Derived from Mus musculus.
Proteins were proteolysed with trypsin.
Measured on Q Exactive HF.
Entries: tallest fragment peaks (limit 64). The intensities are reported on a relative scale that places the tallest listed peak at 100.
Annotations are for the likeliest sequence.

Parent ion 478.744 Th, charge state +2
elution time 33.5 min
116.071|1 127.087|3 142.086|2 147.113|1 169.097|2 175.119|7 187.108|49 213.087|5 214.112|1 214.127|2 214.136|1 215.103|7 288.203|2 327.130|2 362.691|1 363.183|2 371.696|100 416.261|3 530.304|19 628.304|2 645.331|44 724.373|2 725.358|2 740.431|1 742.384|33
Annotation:
y(1) 147.113
a(2) 187.108
b(2) 215.103
y(7)-H2O++ 362.691
y(7)-NH3++ 363.183
y(7)++ 371.696
y(7)-H2O 724.373
y(7)-NH3 725.358
y(7) 742.384
Peptide: VDQTAAHSK 75%
Measured neutral mass: 955.473 Da